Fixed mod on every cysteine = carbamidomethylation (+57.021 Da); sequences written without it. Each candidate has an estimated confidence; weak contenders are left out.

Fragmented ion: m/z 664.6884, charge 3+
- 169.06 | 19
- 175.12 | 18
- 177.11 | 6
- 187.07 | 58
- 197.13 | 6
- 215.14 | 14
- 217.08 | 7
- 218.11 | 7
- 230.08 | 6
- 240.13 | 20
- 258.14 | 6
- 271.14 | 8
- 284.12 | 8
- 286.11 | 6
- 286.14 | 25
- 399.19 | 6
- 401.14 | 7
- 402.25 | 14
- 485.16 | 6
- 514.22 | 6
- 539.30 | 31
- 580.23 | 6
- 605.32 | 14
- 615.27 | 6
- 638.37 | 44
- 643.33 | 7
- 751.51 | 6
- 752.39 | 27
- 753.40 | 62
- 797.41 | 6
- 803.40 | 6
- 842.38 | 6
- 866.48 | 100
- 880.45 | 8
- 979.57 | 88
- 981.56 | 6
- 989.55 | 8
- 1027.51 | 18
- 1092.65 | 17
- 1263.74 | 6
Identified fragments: 169.06 b2-H2O; 175.12 y1; 187.07 b2; 197.13 internal-LT-H2O; 215.14 internal-LT; 217.08 internal-TD; 230.08 internal-DN; 258.14 a3; 286.14 b3; 401.14 internal-DNGN; 402.25 y3; 539.30 y4; 638.37 y5; 753.40 y6; 866.48 y7; 979.57 y8; 1092.65 y9
Leading candidate: EGVLTDNGNIILDVHNLR (99%)
Elemental formula: C85H142N26O29
Calculated monoisotopic mass: 1991.0436 Da
Intensity explained: 72%
Bond coverage: 10 of 17
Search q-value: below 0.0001
Protein: Ribose-5-phosphate isomerase A (rpiA, Q9I6G1)
Species: Pseudomonas aeruginosa
Observed mass: 1991.043 Da

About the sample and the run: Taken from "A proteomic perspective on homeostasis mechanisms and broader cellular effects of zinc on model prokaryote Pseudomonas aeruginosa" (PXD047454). Sample organism: Pseudomonas aeruginosa PAO1. Sample details: material: cells; medium: M9 minimal medium; time: 16 h (mid-log phase). Digested with trypsin. The mass spectrometer was Q Exactive.